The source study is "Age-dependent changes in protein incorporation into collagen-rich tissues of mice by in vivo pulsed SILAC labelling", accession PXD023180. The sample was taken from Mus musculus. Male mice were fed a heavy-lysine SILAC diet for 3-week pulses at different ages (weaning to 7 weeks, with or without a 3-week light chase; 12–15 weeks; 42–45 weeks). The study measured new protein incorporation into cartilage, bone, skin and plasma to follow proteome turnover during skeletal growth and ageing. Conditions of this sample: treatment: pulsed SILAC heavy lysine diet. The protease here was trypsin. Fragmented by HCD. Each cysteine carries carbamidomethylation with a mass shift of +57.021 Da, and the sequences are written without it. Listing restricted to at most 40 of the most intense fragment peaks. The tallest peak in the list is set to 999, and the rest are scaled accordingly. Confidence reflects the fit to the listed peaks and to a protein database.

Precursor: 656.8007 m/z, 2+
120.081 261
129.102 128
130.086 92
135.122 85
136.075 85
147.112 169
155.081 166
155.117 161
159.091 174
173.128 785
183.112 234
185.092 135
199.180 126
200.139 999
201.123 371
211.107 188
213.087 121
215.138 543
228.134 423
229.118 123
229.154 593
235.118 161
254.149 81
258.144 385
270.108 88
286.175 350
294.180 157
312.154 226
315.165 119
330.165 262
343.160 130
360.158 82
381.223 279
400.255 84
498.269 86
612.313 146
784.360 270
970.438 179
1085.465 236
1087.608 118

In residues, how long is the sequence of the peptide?
It contains 11 residues.

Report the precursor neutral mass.
By the relation M = (m/z − 1.00728) × 2, M is 1311.587 Da.

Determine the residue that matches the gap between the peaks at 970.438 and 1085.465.
Subtraction gives 115.027, which matches the residue mass of aspartate (D) (115.027).

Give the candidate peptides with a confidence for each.
#1 NLDWGDNGFFK (confidence 0.99)

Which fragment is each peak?
120.081: imm. F; 129.102: y(1)-H2O; 130.086: y(1)-NH3; 147.112: y(1); 159.091: imm. W; 200.139: a(2); 211.107: b(2)-NH3; 228.134: b(2); 294.180: y(2); 315.165: a(3); 343.160: b(3); 498.269: y(4); 612.313: y(5); 784.360: y(7); 970.438: y(8); 1085.465: y(9)